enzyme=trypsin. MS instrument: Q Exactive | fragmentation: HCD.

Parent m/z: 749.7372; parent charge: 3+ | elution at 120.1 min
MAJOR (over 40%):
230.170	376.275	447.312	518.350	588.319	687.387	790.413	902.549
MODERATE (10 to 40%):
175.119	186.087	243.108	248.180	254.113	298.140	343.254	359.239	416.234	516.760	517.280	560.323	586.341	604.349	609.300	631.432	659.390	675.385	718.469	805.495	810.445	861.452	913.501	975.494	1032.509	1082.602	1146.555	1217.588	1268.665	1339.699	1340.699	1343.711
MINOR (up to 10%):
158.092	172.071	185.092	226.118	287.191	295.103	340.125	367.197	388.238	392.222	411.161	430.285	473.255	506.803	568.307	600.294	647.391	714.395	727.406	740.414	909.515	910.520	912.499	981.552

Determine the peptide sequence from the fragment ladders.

The precursor ion (m/z 749.7372, charge 3+) has a neutral mass of 2246.190 Da.

From a start of water plus a proton (19.018), the y ions read from the C-terminal end:
y1 376.275: +357.257 = K(+229.16)
y2 447.312: +71.037 = A
y3 518.350: +71.038 = A
y4 631.432: +113.082 = L/I
y5 718.469: +87.037 = S
y6 805.495: +87.026 = S
y7 902.549: +97.054 = P
How far from the last y ion to MH+? 1344.65 = an unresolved gap

b ions read from the N-terminal end; the starting point is a proton (1.007):
b1 343.254: +342.247 = L/I with the terminal +229.16
b2 430.285: +87.031 = S
b4 604.349: +174.064 = a mass that would fit S + S
b5 675.385: +71.036 = A
b6 790.413: +115.028 = D
b7 861.452: +71.039 = A
b8 975.494: +114.042 = N
b9 1032.509: +57.015 = G
b10 1146.555: +114.046 = N
b11 1217.588: +71.033 = A

From b 1217.588, y 902.549 and the neutral mass: 128.07 = Q

Sequence with mass gaps: [+229.1629]-LS{174.064}ADANGNAQPSSLAAK[+229.1629]. L is written for L/I.

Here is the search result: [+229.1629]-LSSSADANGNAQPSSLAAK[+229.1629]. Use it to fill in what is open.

SS accounts for the 174.064 gap (calc. 174.064).
Total: 2246.191 Da calculated, 2246.190 Da from the precursor.

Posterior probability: 99%
Annotated peaks: 376.275 y1, 447.312 y2, 518.350 y3, 631.432 y4, 718.469 y5, 805.495 y6, 902.549 y7, 343.254 b1, 430.285 b2, 604.349 b4, 675.385 b5, 790.413 b6, 861.452 b7, 975.494 b8, 1032.509 b9, 1146.555 b10, 1217.588 b11, 506.803 y8-H2O(2+), 586.341 b4-H2O, 647.391 a5, 158.092 int. AN-CO, 172.071 int. NG, 185.092 int. PS, 186.087 int. AN, 226.118 int. QP, 243.108 int. ANG, 230.170 whole tag